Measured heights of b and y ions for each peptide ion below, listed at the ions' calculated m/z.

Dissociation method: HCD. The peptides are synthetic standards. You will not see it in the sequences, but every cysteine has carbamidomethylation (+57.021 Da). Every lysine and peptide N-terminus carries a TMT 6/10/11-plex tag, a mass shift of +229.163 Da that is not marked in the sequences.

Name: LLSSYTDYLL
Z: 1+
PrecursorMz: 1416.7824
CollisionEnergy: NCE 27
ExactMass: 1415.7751
peaks:
  343.254: 43  # b1
  456.338: 55  # b2
  543.370: 36  # b3
  630.402: 38  # b4
  793.466: 41  # b5
  894.513: 28  # b6
  1009.540: 100  # b7
  1172.604: 42  # b8
  1285.688: 27  # b9

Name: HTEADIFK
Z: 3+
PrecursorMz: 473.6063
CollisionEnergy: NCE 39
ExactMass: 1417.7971
peaks:
  184.118: 6  # b1^2+
  234.642: 11  # b2^2+
  262.176: 3  # y2^2+
  299.163: 25  # b3^2+
  334.682: 15  # b4^2+
  367.229: 36  # b1
  376.276: 68  # y1
  392.195: 36  # b5^2+
  468.277: 13  # b2
  523.344: 100  # y2
  597.319: 16  # b3
  636.428: 13  # y3
  668.357: 10  # b4
  751.455: 6  # y4
  783.383: 58  # b5
  822.492: 3  # y5
  896.468: 2  # b6

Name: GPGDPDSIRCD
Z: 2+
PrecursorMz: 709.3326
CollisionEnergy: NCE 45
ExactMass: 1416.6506
peaks:
  134.045: 2  # y1
  287.192: 25  # b1
  294.075: 19  # y2
  384.244: 2  # b2
  441.266: 7  # b3
  450.177: 7  # y3
  556.293: 100  # b4
  562.799: 2  # b9^2+
  563.261: 4  # y4
  650.293: 56  # y5
  653.346: 1  # b5
  765.320: 2  # y6
  768.373: 19  # b6
  855.405: 7  # b7
  862.372: 58  # y7
  1034.421: 1  # y9

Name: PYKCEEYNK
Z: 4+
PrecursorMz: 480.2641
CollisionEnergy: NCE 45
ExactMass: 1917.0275
peaks:
  327.195: 10  # y3^2+
  376.276: 74  # y1
  424.276: 70  # b3^2+
  490.319: 100  # y2
  504.291: 18  # b4^2+
  568.812: 23  # b5^2+
  633.334: 11  # b6^2+
  653.382: 31  # y3
  782.425: 9  # y4
  911.467: 3  # y5

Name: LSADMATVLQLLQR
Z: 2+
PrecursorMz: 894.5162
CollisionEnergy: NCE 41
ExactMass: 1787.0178
peaks:
  175.119: 60  # y1
  303.178: 13  # y2
  343.254: 51  # b1
  416.262: 12  # y3
  430.286: 34  # b2
  501.323: 9  # b3
  529.346: 11  # y4
  616.350: 100  # b4
  657.404: 10  # y5
  747.391: 36  # b5
  770.488: 15  # y6
  818.428: 44  # b6
  869.557: 9  # y7
  919.476: 55  # b7
  970.604: 12  # y8
  1018.544: 29  # b8
  1041.641: 16  # y9
  1131.628: 22  # b9
  1172.682: 66  # y10
  1259.687: 9  # b10
  1287.709: 15  # y11
  1358.746: 13  # y12
  1372.771: 2  # b11
  1445.778: 36  # y13

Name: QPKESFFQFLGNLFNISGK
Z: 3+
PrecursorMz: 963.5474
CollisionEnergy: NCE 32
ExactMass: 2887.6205
peaks:
  120.081: 5  # Imm-F
  358.229: 29  # b1
  376.276: 16  # y1
  433.297: 26  # y2
  471.295: 8  # b4^2+
  514.811: 4  # b5^2+
  520.329: 71  # y3
  588.345: 21  # b6^2+
  633.413: 23  # y4
  661.879: 23  # b7^2+
  725.908: 100  # b8^2+
  747.456: 46  # y5
  799.443: 78  # b9^2+
  855.985: 53  # b10^2+
  884.495: 39  # b11^2+
  894.525: 45  # y6
  941.517: 66  # b12^2+
  998.059: 35  # b13^2+
  1007.609: 13  # y7
  1071.593: 9  # b14^2+
  1121.652: 7  # y8
  1128.615: 9  # b15^2+
  1178.673: 24  # y9
  1185.156: 9  # b16^2+
  1266.207: 5  # y18^2+
  1291.757: 7  # y10
  1450.809: 4  # b8

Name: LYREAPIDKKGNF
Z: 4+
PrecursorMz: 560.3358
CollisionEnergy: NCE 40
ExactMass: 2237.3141
peaks:
  166.086: 3  # y1
  280.129: 2  # y2
  331.713: 31  # b3^2+
  343.254: 27  # b1
  396.234: 21  # b4^2+
  431.753: 11  # b5^2+
  459.615: 7  # y8^3+
  480.279: 7  # b6^2+
  506.318: 19  # b2
  515.645: 1  # b9^3+
  526.337: 45  # y5^2+
  536.821: 4  # b7^2+
  578.342: 2  # y11^3+
  583.850: 22  # y6^2+
  594.335: 60  # b8^2+
  632.696: 3  # y12^3+
  640.392: 30  # y7^2+
  688.919: 49  # y8^2+
  694.409: 100  # y4
  724.437: 10  # y9^2+
  772.964: 1  # b9^2+
  788.959: 6  # y10^2+
  791.461: 1  # b4
  862.498: 2  # b5
  948.541: 1  # y12^2+
  1072.635: 2  # b7
  1187.662: 5  # b8

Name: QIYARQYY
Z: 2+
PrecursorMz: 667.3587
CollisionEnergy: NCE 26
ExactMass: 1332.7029
peaks:
  182.081: 23  # y1
  345.145: 21  # y2
  358.229: 57  # b1
  431.261: 73  # b5^2+
  471.313: 46  # b2
  473.203: 8  # y3
  495.290: 43  # b6^2+
  576.822: 97  # b7^2+
  634.376: 36  # b3
  700.341: 17  # y5
  705.413: 47  # b4
  861.514: 22  # b5
  863.405: 53  # y6
  976.489: 100  # y7

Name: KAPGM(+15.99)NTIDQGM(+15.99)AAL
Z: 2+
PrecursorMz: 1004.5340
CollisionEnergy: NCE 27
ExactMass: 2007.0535
peaks:
  274.176: 2  # y3
  421.212: 3  # y4
  478.233: 4  # y5
  587.428: 26  # b1
  587.836: 7  # b7^2+
  606.292: 11  # y6
  644.378: 12  # b8^2+
  658.465: 36  # b2
  701.892: 67  # b9^2+
  721.319: 7  # y7
  765.921: 37  # b10^2+
  794.432: 36  # b11^2+
  834.403: 2  # y8
  867.950: 64  # b12^2+
  903.468: 92  # b13^2+
  938.987: 100  # b14^2+
  959.575: 5  # b5
  1073.618: 3  # b6
  1174.665: 6  # b7
  1287.750: 18  # b8
  1350.603: 8  # y13
  1402.776: 14  # b9
  1530.835: 4  # b10

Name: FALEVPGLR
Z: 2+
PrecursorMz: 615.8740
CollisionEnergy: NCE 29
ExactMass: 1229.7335
peaks:
  175.119: 40  # y1
  271.176: 2  # y5^2+
  377.239: 30  # b1
  442.277: 21  # y4
  448.276: 19  # b2
  541.346: 80  # y5
  561.360: 16  # b3
  670.388: 14  # y6
  690.402: 100  # b4
  783.472: 20  # y7
  789.471: 79  # b5
  854.509: 40  # y8
  943.545: 10  # b7
  1056.629: 22  # b8

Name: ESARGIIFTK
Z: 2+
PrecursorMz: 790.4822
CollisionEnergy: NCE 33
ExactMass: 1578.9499
peaks:
  359.213: 16  # b1
  376.276: 57  # y1
  446.245: 5  # b2
  477.323: 25  # y2
  517.282: 7  # b3
  532.345: 3  # y7^2+
  552.324: 3  # b8^2+
  567.863: 8  # y8^2+
  602.848: 6  # b9^2+
  611.379: 100  # y9^2+
  624.392: 26  # y3
  673.383: 28  # b4
  730.405: 4  # b5
  737.476: 16  # y4
  843.489: 7  # b6
  907.581: 28  # y6
  956.573: 8  # b7
  1103.641: 5  # b8
  1204.689: 7  # b9
  1221.752: 5  # y9

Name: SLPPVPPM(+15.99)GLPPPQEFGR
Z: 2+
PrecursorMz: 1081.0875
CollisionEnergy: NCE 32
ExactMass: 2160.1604
peaks:
  175.119: 2  # y1
  232.140: 2  # y2
  317.202: 31  # b1
  379.209: 6  # y3
  430.286: 100  # b2
  508.251: 1  # y4
  527.339: 12  # b3
  624.392: 2  # b4
  671.335: 1  # y12^2+
  719.861: 21  # y13^2+
  723.460: 65  # b5
  733.363: 3  # y6
  820.513: 1  # b6
  830.416: 6  # y7
  866.448: 47  # y16^2+
  927.468: 40  # y8
  1097.574: 2  # y10
  1234.707: 6  # b10
  1341.662: 2  # y12
  1438.715: 16  # y13
  1731.889: 5  # y16

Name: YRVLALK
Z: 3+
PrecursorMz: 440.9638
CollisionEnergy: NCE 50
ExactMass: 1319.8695
peaks:
  275.171: 73  # b2^2+
  376.276: 100  # y1
  381.247: 10  # b4^2+
  393.234: 78  # b1
  416.766: 2  # b5^2+
  489.360: 39  # y2
  549.335: 17  # b2
  560.397: 29  # y3
  648.403: 10  # b3
  673.481: 7  # y4
  761.487: 15  # b4
  832.524: 5  # b5